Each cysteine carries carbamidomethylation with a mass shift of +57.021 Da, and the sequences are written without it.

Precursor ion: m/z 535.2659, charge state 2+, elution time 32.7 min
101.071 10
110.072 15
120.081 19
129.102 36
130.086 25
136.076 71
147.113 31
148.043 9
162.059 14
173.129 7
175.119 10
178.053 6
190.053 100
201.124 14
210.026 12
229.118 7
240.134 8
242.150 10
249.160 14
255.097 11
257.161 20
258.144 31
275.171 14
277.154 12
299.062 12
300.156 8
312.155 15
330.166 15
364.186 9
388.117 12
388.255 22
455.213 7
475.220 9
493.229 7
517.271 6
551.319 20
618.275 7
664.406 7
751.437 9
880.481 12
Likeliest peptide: [Acetyl]-M[Oxidation]ESIYLQK
Assignment confidence: 99%
Modifications: acetylation on the N-terminus and oxidation on M1; Theoretical neutral mass: 1068.5161 Da; Precursor mass error: +1.0 ppm; Share of listed intensity explained: 82%; Bond coverage: 7 of 7; From protein: DPY30 domain-containing protein 1 (DYDC1, Q8WWB3); Order not fixed by the main ion series: none
Ion assignments:
190.053	b1
136.076	imm(Y)
129.102	y1-H2O
258.144	y2-NH3
147.113	y1
130.086	y1-NH3
388.255	y3
257.161	y2-H2O
551.319	y4
330.166	internal ESI
312.155	internal ESI-H2O
201.124	internal SI
249.160	internal IY-CO
162.059	a1
275.171	y2
277.154	internal IY
880.481	y7
388.117	b3-H2O
255.097	b2-CH4SO
101.071	imm(Q)
242.150	internal LQ
751.437	y6
364.186	internal SIY
618.275	b5-CH4SO
493.229	internal ESIY
455.213	b4-CH4SO
173.129	internal SI-CO
664.406	y5

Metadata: Origin (species): Homo sapiens. Experimental condition: material: ejaculated spermatozoa. The protease here was trypsin. The fragments were produced by HCD.